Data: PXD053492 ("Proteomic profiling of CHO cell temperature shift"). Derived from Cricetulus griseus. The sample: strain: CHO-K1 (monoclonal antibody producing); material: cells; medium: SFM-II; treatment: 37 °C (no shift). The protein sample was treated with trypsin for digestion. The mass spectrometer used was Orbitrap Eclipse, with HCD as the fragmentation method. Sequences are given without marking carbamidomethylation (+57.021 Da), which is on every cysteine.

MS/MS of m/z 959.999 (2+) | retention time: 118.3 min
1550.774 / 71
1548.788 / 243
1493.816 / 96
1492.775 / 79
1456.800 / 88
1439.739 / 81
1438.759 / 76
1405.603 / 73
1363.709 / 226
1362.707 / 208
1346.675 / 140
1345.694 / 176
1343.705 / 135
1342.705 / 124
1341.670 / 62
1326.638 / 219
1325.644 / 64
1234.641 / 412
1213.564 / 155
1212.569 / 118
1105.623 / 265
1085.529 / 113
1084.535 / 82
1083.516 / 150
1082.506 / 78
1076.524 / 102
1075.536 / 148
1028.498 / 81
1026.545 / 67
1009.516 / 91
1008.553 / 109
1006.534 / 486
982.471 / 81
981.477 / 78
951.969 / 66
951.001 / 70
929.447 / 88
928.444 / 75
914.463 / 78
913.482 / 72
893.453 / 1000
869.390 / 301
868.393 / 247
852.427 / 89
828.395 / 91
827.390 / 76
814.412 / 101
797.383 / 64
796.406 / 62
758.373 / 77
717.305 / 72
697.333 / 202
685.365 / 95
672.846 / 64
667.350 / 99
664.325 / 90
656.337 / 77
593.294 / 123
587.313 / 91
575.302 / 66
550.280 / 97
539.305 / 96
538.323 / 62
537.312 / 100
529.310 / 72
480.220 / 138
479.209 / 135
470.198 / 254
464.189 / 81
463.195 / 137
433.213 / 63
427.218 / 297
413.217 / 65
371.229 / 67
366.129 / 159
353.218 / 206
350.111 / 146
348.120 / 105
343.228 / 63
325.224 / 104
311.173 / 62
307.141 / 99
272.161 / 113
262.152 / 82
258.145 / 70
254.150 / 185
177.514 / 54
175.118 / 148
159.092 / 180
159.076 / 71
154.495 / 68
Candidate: LGTVWQEVLPVNIYCK - good, 90%
Chemical formula: C89H139N21O24S
Share of listed intensity explained: 46%
Bonds covered: 11 of 15
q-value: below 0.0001
Protein match: Centromere/kinetochore protein zw10 homolog (Zw10, G3ILM5)
Position in protein: 636-651
Species: Cricetulus griseus
Precursor neutral mass: 1917.983 Da
What each peak is: 159.076: internal GT, 159.092: W immonium, 254.150: b3-H2O, 258.145: internal GTV, 272.161: b3, 307.141: y2, 311.173: internal PVN, 353.218: b4-H2O, 371.229: b4, 470.198: y3, 539.305: b5-H2O, 667.350: b6-H2O, 672.846: y11-H2O++, 685.365: b6, 697.333: y5, 796.406: y6, 797.383: b7-NH3, 814.412: b7, 893.453: y7, 913.482: b8, 951.001: precursor-H2O++, 1006.534: y8, 1008.553: b9-H2O, 1009.516: b9-NH3, 1026.545: b9, 1105.623: y9, 1234.641: y10, 1345.694: y11-NH3, 1362.707: y11, 1363.709: y11 13C, 1548.788: y12